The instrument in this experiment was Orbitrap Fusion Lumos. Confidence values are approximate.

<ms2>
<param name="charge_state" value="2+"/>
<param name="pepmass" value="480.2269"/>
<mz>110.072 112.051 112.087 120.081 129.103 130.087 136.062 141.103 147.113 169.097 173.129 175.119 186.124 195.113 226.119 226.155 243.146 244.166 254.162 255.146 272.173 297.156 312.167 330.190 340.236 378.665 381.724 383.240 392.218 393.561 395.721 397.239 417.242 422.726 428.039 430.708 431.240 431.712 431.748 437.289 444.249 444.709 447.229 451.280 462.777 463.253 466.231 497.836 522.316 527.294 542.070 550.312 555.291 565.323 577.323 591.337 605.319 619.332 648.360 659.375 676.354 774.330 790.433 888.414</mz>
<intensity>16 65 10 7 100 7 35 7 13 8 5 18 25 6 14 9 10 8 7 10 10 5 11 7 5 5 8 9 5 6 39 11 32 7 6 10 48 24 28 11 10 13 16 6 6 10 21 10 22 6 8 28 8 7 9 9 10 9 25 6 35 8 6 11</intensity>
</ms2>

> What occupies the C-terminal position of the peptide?
Arginine, R.

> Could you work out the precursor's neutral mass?
958.439 Da. Working: subtract the proton mass 1.00728 from the m/z, then multiply by 2.

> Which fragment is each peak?
175.119: y1+
888.414: y7+
444.709: y7++
169.097: b2+
297.156: b3+
565.323: y5-H3PO4+
774.330: y6-NH3+
790.433: y7-H3PO4+
395.721: y7-H3PO4++
141.103: a2+
431.240: prec-H3PO4++
110.072: immonium H
112.087: immonium R-NH3
431.748: prec-H3PO4++ iso1

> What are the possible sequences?
* APQS(ph)ALHR 99%

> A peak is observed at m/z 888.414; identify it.
The identity of the m/z 888.414 peak is y7+: the last 7 residues (PQSALHR), charge 1+.